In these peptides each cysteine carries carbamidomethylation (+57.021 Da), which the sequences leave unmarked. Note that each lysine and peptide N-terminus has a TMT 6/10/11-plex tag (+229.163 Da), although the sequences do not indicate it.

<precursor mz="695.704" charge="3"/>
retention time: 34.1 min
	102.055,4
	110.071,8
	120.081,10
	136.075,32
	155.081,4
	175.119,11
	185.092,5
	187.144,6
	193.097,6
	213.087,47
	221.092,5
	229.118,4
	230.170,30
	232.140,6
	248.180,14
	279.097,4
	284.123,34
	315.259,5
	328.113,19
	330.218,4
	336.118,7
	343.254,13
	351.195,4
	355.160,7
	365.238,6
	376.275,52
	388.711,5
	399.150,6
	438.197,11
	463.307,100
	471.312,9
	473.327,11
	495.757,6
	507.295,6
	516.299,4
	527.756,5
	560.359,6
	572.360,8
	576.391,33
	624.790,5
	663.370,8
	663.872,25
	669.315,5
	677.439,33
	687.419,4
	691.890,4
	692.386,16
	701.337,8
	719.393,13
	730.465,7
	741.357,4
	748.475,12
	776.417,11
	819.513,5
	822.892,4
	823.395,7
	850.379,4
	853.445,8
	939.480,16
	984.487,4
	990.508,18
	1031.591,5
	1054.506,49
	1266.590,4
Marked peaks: y1 = 376.275, y2 = 463.307, y3 = 576.391, y4 = 677.439, y5 = 748.475, y6 = 819.513, y8 = 1031.591, y8(2+) = 516.299, b1 = 343.254, b2 = 471.312, b3 = 572.360, b4 = 719.393, b5 = 776.417, b6 = 939.480, b7 = 1054.506, b9 = 1266.590, y4-H2O(2+) = 330.218, y5-H2O = 730.465, y8-H2O(2+) = 507.295, b7-CH4SO = 990.508, a1 = 315.259, internal-DP-CO = 185.092, internal-GY-CO = 193.097, internal-DP = 213.087, internal-GY = 221.092, internal-YD = 279.097, internal-PDA = 284.123, internal-DPD = 328.113, internal-GYD = 336.118, internal-PDAA = 355.160, internal-DPDA = 399.150, immonium Y = 136.075, whole tag = 230.170
Leading candidate: LQTM[Oxidation]GYDPDAATLSK
Confidence: secure, 99%
Modifications: oxidation on M4
Share of listed intensity explained: 73%
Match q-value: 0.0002
Taxon: Oceanidesulfovibrio marinus

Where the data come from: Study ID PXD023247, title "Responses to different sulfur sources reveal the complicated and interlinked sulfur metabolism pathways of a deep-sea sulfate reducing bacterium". Material from Oceanidesulfovibrio marinus was analysed. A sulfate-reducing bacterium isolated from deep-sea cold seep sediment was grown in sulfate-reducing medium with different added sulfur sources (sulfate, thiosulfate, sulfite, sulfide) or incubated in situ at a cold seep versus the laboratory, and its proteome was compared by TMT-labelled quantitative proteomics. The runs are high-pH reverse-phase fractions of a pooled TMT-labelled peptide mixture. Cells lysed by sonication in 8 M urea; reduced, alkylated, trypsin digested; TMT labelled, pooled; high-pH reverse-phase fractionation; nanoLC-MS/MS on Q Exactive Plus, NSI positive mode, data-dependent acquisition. Conditions of this sample: run type: fraction series; strain: CS1; material: cells. The protease here was trypsin. MS/MS on Q Exactive Plus, fragmentation by HCD.